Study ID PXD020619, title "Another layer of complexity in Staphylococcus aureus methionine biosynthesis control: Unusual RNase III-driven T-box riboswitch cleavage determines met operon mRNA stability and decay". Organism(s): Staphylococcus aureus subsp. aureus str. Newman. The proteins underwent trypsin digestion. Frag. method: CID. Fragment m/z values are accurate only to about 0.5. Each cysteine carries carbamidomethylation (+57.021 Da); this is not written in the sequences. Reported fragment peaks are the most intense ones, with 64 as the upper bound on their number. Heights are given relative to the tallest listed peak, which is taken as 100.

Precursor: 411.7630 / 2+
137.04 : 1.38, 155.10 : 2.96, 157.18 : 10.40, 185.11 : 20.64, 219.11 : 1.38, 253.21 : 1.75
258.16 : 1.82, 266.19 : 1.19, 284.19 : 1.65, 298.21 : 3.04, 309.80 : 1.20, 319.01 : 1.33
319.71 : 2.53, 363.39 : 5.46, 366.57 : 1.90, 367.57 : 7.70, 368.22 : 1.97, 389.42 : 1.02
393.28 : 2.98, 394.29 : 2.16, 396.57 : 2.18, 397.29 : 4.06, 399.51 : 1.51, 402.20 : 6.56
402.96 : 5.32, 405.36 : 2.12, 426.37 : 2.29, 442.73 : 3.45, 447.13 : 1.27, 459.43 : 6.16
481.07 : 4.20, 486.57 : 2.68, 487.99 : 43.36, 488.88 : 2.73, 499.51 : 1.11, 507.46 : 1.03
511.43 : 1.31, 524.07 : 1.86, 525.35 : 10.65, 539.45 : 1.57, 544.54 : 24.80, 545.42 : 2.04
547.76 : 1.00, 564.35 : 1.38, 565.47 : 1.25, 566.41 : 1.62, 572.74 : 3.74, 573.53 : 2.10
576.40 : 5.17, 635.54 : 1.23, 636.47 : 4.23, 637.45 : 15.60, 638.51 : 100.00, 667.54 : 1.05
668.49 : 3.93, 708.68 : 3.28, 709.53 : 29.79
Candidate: IALQLEK(+8)
P(correct): 99%
Not ruled out: none found
PTMs: a heavy SILAC label on K7; Precursor mass error: +1.5 ppm; Backbone bonds with an ion: 5 of 6; Protein's organism: Staphylococcus aureus; Precursor neutral mass: 821.511 Da
Ions assigned: 638.51 y(5); 709.53 y(6); 185.11 b(2); 525.35 y(4); 157.18 a(2); 397.29 y(3); 668.49 b(6); 298.21 b(3); 155.10 y(1); 319.71 y(5)(2+); 426.37 b(4)